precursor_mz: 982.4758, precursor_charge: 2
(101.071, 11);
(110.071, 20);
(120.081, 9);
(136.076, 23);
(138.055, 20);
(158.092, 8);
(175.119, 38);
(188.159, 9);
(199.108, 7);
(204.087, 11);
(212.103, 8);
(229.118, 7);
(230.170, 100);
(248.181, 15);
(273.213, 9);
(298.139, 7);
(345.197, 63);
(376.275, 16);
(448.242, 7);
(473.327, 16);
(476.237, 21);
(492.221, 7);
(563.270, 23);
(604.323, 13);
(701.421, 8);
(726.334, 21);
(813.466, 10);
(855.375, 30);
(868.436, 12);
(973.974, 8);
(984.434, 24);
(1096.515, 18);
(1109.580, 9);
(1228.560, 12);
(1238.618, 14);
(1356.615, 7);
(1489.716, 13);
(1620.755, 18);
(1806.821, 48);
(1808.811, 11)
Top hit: (+229.16)-DMSYEQLMQLYSAR, probability 99%
Formula: C82[13C]4H135N20[15N]O27S2
Theoretical neutral mass: 1962.9382 Da
Explained intensity: 54%
Cleavages seen: 7 of 13
From protein: Small ribosomal subunit protein uS19 (RPS15, P62841)
Protein positions: 27-40
Species: Homo sapiens
Precursor neutral mass: 1962.937 Da
Peak assignments:
101.071  imm(Q)
136.076  imm(Y)
158.092  y1-NH3+
175.119  y1+
230.170  tag ion
345.197  b1+
448.242  a2+
476.237  b2+
563.270  b3+
726.334  b4+
855.375  b5+
868.436  y7+
1096.515  b7+
1109.580  y9+
1238.618  y10+

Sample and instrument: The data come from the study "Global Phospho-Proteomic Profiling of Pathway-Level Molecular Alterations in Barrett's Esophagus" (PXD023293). The material is from Homo sapiens. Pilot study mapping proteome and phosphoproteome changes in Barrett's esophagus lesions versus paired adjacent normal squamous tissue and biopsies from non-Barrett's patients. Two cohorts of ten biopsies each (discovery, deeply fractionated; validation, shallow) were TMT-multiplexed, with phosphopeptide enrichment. Peptides were generated by digestion with trypsin. MS instrument: Q Exactive HF-X. Note that fragments of known charge are reported as if singly charged.